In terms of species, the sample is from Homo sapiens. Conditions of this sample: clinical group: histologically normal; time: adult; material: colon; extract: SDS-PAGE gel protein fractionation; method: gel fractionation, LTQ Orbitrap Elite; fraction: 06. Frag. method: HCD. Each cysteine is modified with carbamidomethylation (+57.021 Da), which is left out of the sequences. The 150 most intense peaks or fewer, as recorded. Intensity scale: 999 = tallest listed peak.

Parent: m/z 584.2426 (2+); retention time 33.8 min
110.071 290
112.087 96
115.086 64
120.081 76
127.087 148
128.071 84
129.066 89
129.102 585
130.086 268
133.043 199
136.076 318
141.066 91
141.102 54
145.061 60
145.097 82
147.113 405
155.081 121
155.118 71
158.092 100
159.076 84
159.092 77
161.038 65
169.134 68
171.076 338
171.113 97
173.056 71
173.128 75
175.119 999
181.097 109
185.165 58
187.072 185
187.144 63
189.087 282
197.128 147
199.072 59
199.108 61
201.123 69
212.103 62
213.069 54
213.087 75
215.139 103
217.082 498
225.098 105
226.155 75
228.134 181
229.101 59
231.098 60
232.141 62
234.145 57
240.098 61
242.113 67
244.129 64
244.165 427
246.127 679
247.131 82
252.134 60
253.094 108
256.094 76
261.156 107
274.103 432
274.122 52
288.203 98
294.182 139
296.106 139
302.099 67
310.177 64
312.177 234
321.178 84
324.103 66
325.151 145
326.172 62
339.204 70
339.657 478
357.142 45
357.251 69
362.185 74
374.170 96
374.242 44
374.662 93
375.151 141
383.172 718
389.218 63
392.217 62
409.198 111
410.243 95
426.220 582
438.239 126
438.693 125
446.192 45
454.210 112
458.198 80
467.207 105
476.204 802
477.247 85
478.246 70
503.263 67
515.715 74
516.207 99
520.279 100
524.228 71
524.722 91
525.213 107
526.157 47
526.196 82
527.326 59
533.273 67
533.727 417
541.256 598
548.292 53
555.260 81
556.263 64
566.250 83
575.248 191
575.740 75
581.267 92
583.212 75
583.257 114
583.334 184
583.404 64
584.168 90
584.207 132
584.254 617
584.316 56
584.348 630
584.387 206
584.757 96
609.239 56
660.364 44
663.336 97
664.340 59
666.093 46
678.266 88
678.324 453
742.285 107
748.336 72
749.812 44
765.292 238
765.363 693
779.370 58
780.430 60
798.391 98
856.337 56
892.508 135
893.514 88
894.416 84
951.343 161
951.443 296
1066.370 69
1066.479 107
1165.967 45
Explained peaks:
- 175.119: y1
- 312.177: y2
- 426.220: y3
- 339.657: y5^2
- 383.172: y6^2
- 476.204: y8^2
- 217.082: b2
- 274.103: b3
- 158.092: y1-17
- 409.198: y3-17
- 374.170: y6-18^2
- 374.662: y6-17^2
- 438.693: y7-18^2
- 199.072: b2-18
- 256.094: b3-18
- 189.087: a2
- 145.061: internal DG-28
- 159.076: internal GE-28
- 173.056: internal DG
- 187.072: internal GE
- 225.098: internal SH
- 253.094: internal HD
- 302.099: internal DGE
- 110.071: immonium H
- 112.087: immonium R-17
Matches:
1. TDGESHDNHR (prob. 99%)
Modified residues: none; Formula: C44H66N18O20; Calculated monoisotopic mass: 1166.4701 Da; Matched intensity: 29%; From protein: Integrin alpha-1 (ITGA1, P56199); Position in protein: 280-289; Precursor neutral mass: 1166.471 Da; Order not fixed by the main ion series: T1-D2, H6-D7